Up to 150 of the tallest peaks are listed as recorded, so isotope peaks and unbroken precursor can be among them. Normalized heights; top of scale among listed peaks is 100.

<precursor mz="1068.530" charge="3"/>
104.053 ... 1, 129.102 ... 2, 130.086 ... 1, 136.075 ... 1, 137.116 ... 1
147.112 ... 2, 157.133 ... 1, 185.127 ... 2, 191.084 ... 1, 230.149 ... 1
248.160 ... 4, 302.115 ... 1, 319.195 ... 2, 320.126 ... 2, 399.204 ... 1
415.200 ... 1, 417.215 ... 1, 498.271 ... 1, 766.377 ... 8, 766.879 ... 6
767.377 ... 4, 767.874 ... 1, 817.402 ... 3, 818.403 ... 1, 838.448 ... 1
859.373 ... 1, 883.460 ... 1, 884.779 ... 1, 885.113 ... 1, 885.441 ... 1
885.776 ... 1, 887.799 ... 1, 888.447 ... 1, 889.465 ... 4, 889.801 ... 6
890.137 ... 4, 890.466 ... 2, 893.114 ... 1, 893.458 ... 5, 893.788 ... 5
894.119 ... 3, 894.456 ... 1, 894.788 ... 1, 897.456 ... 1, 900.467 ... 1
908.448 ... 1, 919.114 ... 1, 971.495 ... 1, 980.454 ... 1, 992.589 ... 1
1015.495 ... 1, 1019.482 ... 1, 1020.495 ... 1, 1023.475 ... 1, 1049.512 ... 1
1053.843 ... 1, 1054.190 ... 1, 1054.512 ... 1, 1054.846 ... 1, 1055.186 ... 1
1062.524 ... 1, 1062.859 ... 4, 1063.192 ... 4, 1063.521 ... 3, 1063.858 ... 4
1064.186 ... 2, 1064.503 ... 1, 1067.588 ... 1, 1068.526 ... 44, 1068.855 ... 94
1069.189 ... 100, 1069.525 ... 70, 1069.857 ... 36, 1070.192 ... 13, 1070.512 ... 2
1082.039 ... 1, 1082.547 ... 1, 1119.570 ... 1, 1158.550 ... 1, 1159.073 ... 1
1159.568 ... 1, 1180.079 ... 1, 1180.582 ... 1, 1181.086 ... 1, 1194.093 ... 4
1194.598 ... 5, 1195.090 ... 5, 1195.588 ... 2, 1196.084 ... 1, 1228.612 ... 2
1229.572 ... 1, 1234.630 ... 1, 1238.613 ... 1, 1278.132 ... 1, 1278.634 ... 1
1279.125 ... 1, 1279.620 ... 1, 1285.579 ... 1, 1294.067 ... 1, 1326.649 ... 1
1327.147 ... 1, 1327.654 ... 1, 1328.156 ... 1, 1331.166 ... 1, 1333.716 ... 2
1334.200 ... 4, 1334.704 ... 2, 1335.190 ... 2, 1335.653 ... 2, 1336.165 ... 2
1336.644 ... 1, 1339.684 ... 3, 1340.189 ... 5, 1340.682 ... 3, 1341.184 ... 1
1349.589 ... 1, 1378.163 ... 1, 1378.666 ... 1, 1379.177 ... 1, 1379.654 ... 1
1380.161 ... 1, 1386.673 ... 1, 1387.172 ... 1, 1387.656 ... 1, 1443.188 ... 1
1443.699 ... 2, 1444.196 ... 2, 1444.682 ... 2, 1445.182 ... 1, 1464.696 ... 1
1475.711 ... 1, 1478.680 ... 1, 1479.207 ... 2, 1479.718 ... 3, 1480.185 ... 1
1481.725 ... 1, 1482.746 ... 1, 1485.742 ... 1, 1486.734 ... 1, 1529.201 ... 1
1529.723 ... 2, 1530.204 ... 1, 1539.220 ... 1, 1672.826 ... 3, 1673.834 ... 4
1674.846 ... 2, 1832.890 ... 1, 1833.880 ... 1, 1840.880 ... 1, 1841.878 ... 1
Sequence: SMTLPSYRPAPLVSGDLRENMAPANSEATK
Posterior probability: 90%
Theoretical neutral mass: 3202.5751 Da
Explained intensity: 70%
Protein: Rab11 family-interacting protein 1 (RAB11FIP1, Q6WKZ4)
Order not fixed by the main ion series: S1-T3, L4-D16, R18-N20, P23-A24, N25-E27
Explained peaks:
104.053 imm M
129.102 y1-H2O
130.086 y1-NH3
136.075 imm Y
147.112 y1
191.084 a2
230.149 y2-H2O
248.160 y2
302.115 b3-H2O
319.195 y3
320.126 b3
415.200 b4-H2O
766.377 y14^2+
766.879 y14^2+ M+1
767.377 y14^2+ M+2
767.874 y14^2+ M+3
817.402 y8
818.403 y8 M+1
888.447 y9
893.458 b17^2+
1015.495 b9-H2O
1019.482 y10
1062.524 parent-H2O^3+
1062.859 parent-NH3^3+
1063.192 parent-NH3^3+ M+1
1063.521 parent-NH3^3+ M+2
1063.858 parent-NH3^3+ M+3
1068.526 parent^3+
1068.855 parent^3+ M+1
1069.189 parent^3+ M+2
1069.525 parent^3+ M+3
1194.093 b22^2+
1194.598 b22^2+ M+1
1195.090 b22^2+ M+2
1195.588 b22^2+ M+3
1278.132 b24^2+
1278.634 b24^2+ M+1
1279.125 b24^2+ M+2
1279.620 b24^2+ M+3
1326.649 b25-NH3^2+
1327.147 b25-NH3^2+ M+1
1327.654 b25-NH3^2+ M+2
1328.156 b25-NH3^2+ M+3
1443.188 b27^2+
1443.699 b27^2+ M+1
1444.196 b27^2+ M+2
1672.826 b16
1673.834 b16 M+1
1674.846 b16 M+2

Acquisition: The sample comes from Homo sapiens. Conditions of this sample: extract: whole proteome; method: triplex SILAC (light/medium/heavy), basic reversed-phase fractionation, Q Exactive; silac mix: light lenalidomide 1 uM, medium lenalidomide 10 uM, heavy DMSO; fraction: 14. Protein cleavage by trypsin. Fragmentation type: HCD.